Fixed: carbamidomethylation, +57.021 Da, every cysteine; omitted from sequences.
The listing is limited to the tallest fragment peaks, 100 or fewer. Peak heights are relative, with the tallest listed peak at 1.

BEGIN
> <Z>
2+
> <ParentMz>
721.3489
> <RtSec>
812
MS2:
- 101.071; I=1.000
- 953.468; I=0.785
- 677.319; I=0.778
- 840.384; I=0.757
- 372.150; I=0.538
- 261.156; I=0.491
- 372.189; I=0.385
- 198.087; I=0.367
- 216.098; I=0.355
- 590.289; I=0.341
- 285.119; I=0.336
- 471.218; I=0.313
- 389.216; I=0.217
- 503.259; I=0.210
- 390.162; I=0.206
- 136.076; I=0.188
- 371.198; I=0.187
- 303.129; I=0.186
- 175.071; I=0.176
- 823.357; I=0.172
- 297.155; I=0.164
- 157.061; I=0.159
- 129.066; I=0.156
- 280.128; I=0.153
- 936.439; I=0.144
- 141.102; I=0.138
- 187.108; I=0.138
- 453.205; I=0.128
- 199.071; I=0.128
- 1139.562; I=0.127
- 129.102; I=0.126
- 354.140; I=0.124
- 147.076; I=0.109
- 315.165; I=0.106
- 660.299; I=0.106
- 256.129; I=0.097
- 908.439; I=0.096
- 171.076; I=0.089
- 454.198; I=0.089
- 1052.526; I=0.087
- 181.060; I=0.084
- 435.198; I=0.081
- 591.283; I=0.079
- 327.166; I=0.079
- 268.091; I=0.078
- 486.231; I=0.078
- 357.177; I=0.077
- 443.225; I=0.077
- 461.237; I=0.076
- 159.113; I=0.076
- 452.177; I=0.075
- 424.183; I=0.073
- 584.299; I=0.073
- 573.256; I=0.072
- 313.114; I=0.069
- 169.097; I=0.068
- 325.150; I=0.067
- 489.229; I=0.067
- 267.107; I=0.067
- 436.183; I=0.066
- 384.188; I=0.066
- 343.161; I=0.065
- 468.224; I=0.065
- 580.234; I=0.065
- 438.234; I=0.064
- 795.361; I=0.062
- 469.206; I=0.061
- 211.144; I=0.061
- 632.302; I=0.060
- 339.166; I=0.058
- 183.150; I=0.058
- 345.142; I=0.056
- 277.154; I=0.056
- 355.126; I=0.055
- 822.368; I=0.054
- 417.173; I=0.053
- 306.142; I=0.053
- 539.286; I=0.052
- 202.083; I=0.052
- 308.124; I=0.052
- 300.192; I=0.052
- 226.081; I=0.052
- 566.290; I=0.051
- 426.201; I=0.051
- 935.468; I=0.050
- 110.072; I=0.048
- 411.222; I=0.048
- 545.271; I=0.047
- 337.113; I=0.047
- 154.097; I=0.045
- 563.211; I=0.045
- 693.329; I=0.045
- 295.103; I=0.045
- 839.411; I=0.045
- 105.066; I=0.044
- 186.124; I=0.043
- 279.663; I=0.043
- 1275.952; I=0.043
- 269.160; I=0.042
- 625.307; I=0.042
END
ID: SSQSVLYSSNQKN - high, 99%
Mods: none
Precursor error: -0.9 ppm
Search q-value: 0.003
Measured neutral mass: 1440.683 Da
Specificity: one end was not made by the enzyme
Explained peaks:
101.071  immonium Q
136.076  immonium Y
147.076  a2
157.061  b2-H2O
159.113  int(SV-CO)
169.097  int(SV-H2O)
175.071  b2
187.108  int(SV)
198.087  int(SQ-H2O)
202.083  int(SN)
216.098  int(SQ)
261.156  y2
277.154  int(LY)
285.119  b3-H2O
297.155  int(QSV-H2O)
300.192  int(SVL)
303.129  b3
315.165  int(QSV)
339.166  y6 2+
372.150  b4-H2O
372.189  y3-NH3
389.216  y3
390.162  b4
417.173  int(SSNQ)
452.177  int(YSSN)
461.237  a5
471.218  b5-H2O
486.231  y4-NH3
489.229  b5
503.259  y4
573.256  y5-NH3
584.299  b6-H2O
590.289  y5
625.307  y11-H2O 2+
660.299  y6-NH3
677.319  y6
822.368  y7-H2O
823.357  y7-NH3
840.384  y7
935.468  y8-H2O
936.439  y8-NH3
953.468  y8
1052.526  y9
1139.562  y10

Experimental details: Digested with trypsin. Acquired on Q Exactive HF with HCD.